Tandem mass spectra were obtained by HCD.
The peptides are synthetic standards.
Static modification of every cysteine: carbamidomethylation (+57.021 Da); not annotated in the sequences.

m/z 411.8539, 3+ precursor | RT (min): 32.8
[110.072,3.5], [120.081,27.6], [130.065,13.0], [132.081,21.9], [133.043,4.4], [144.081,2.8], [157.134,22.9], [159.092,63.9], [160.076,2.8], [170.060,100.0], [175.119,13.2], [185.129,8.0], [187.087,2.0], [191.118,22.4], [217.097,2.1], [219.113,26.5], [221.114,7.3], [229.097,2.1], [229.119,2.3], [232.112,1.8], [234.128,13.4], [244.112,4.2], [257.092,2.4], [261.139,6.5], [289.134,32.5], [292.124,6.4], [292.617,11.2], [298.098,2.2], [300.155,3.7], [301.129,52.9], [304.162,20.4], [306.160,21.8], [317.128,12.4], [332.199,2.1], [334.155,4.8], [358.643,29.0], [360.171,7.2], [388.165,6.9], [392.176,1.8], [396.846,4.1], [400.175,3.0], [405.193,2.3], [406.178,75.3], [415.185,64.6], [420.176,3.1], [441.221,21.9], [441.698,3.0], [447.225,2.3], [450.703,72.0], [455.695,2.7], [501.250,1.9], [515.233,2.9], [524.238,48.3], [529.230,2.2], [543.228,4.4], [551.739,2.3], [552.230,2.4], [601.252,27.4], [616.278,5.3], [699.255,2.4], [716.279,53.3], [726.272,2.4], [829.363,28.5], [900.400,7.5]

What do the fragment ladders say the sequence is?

At charge 3+, a precursor m/z of 411.8539 gives a neutral mass of 1232.540 Da.

y ions read from the C-terminal end; the starting point is water plus a proton (19.018):
y1 175.119: +156.101 = R
y2 304.162: +129.043 = E
y3 441.221: +137.059 = H
y4 601.252: +160.031 = C(+57.02)
y5 716.279: +115.027 = D
y6 829.363: +113.084 = L/I
y7 900.400: +71.037 = A
Spacing between the final y ion and MH+: 333.15 = a gap that fits F + W (order open)

b ions in order from the N-terminus, measured from a proton (1.007):
b2 334.155: +333.148 = a gap that fits F + W (order open)
b3 405.193: +71.038 = A

These singly charged ions give only part of the sequence: (333.148 Da)ALDCHER. Each L may be isoleucine.

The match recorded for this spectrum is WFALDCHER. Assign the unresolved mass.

333.148 Da is WF, whose residues add up to 333.148.
Its calculated mass is 1232.540 Da, and the precursor gives 1232.540.

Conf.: firm, 99%
What each peak is:
- 406.178: parent-NH3+++
- 450.703: y7++
- 415.185: y6++
- 159.092: imm. W
- 716.279: y5+
- 301.129: y4++
- 524.238: y8++
- 358.643: y5++
- 829.363: y6+
- 120.081: imm. F
- 601.252: y4+
- 219.113: FA internal
- 157.134: AL-CO internal
- 191.118: FA-CO internal
- 441.221: y3+
- 306.160: a2+
- 304.162: y2+
- 175.119: y1+
- 292.617: y4-NH3++
- 185.129: AL internal
- 900.400: y7+
- 221.114: y3++
- 292.124: y4-H2O++
- 334.155: b2+
- 133.043: imm. C(cam)
- 300.155: ALD internal
- 110.072: imm. H
- 441.698: y7-H2O++
- 515.233: y8-H2O++
- 699.255: y5-NH3+
- 447.225: FALD internal
- 229.119: LD internal
- 405.193: b3+
- 298.098: CH internal
- 332.199: FAL internal